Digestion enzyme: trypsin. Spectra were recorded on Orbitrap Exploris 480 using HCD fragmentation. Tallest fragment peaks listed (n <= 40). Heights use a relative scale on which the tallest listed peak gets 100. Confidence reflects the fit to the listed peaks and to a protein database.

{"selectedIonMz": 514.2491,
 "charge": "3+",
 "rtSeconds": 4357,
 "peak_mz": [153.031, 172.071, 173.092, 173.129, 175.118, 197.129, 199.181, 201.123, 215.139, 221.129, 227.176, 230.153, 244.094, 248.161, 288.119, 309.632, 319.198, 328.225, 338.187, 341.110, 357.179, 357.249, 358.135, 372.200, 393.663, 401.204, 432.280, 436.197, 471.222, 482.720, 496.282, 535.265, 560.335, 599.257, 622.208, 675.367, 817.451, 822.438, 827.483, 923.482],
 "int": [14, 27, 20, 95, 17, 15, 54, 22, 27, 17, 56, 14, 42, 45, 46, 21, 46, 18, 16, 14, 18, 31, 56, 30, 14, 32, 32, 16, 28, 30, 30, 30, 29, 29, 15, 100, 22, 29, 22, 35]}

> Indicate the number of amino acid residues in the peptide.
The peptide is 14 residues long.

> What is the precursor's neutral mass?
Computed: 1539.725 Da. Method: (m/z − 1.00728) × 3.

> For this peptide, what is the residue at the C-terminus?
K, lysine.

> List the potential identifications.
NGGEIM[Oxidation]TFDQLATK
Conf.: 0.99
Runners-up: none found

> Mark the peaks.
172.071 b2, 230.153 y2-H2O, 244.094 internal GGE, 248.161 y2, 319.198 y3, 338.187 y6++, 341.110 b4-NH3, 357.179 internal DQL, 358.135 b4, 432.280 y4, 471.222 b5, 560.335 y5, 675.367 y6, 822.438 y7, 923.482 y8

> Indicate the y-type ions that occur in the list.
y2, y3, y4, y5, y6, y7 and y8.

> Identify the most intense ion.
At m/z 675.367: y6, corresponding to the last 6 residues (DQLATK), charge 1+.

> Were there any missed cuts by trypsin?
No, none.